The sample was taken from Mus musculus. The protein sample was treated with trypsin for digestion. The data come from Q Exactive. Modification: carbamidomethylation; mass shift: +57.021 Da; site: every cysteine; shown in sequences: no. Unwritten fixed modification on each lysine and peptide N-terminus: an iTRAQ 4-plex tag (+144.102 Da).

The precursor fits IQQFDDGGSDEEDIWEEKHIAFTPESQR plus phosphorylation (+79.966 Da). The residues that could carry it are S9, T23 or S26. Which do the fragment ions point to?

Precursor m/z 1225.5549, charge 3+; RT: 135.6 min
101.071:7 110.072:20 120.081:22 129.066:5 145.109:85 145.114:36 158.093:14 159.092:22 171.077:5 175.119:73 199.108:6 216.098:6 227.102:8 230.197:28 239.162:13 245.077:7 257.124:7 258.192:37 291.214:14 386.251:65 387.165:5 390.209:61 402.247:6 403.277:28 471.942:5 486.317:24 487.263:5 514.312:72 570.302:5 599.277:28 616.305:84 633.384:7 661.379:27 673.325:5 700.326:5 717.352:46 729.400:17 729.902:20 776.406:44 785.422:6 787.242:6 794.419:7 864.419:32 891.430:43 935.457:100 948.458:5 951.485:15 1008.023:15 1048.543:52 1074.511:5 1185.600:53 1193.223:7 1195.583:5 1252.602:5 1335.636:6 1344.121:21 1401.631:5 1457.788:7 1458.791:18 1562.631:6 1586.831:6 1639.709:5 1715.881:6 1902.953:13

The evidence from y6 at 717.352, y8 at 935.457 and y9 at 1048.543 fits S9 and not T23. The ion evidence from y3 at 390.209, y5 at 616.305 and y8 at 935.457 matches a modified S9 and not a modification on S26. The site is S9, and the peptide is written IQQFDDGGS(ph)DEEDIWEEKHIAFTPESQR.

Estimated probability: 99%
Interpreted peaks:
935.457	y8
145.109	intact tag
616.305	y5
175.119	y1
514.312	b3
386.251	b2
390.209	y3
1185.600	y10
1048.543	y9
717.352	y6
776.406	b5
891.430	b6
258.192	b1
864.419	y7
230.197	a1
599.277	y5-NH3
661.379	b4
486.317	a3
159.092	immonium W
120.081	immonium F
729.902	y11^2+ 13C
110.072	immonium H
729.400	y11^2+
1008.023	y15^2+
951.485	y14^2+
158.093	y1-NH3
227.102	PE internal
101.071	immonium Q
257.124	QQ internal
1457.788	y11
245.077	DE internal
633.384	a4
199.108	TP internal
1586.831	y12
1562.631	b13-H3PO4
1715.881	y13
216.098	SQ internal
402.247	EK internal
700.326	y6-NH3
948.458	b7